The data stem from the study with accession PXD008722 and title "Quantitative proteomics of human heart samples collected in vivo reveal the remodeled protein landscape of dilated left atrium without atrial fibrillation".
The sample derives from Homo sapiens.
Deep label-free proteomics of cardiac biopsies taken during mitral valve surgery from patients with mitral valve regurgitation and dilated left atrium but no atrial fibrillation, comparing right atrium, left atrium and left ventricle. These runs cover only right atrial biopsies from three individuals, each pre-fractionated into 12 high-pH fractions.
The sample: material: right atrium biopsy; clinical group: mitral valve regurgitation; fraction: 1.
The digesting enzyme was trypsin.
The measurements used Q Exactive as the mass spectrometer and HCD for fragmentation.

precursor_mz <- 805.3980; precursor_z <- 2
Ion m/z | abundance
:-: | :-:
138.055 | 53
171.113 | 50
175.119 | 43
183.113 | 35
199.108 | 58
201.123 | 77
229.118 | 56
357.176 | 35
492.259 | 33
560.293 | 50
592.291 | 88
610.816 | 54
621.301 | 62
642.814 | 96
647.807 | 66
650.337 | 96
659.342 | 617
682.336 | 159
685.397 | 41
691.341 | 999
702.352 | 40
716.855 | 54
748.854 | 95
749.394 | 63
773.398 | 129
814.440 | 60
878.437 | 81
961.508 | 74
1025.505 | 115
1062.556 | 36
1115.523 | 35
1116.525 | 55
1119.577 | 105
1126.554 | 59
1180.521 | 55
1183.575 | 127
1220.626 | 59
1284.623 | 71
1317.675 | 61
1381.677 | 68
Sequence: LDPTGTFEKEM(+15.99)IGR
P(correct): 99%
Bond coverage: 11 of 13
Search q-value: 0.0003
Source protein: 2,4-dienoyl-CoA reductase [(3E)-enoyl-CoA-producing], mitochondrial (DECR1, Q16698)
Position in protein: 252-265
Protein's organism: Homo sapiens
Peak annotations: 175.119 -> y1; 492.259 -> y4; 621.301 -> y5; 749.394 -> y6; 878.437 -> y7; 1025.505 -> y8; 1126.554 -> y9; 1183.575 -> y10; 592.291 -> y10(2+); 1284.623 -> y11; 642.814 -> y11(2+); 1381.677 -> y12; 691.341 -> y12(2+); 748.854 -> y13(2+); 229.118 -> b2; 685.397 -> y6-CH4SO; 814.440 -> y7-CH4SO; 961.508 -> y8-CH4SO; 1062.556 -> y9-CH4SO; 1119.577 -> y10-CH4SO; 560.293 -> y10-CH4SO(2+); 1220.626 -> y11-CH4SO; 610.816 -> y11-CH4SO(2+); 1317.675 -> y12-CH4SO; 659.342 -> y12-CH4SO(2+); 682.336 -> y12-H2O(2+); 716.855 -> y13-CH4SO(2+); 201.123 -> a2; 773.398 -> p-CH4SO(2+); 171.113 -> internal IG; 199.108 -> internal PT; 357.176 -> internal PTGT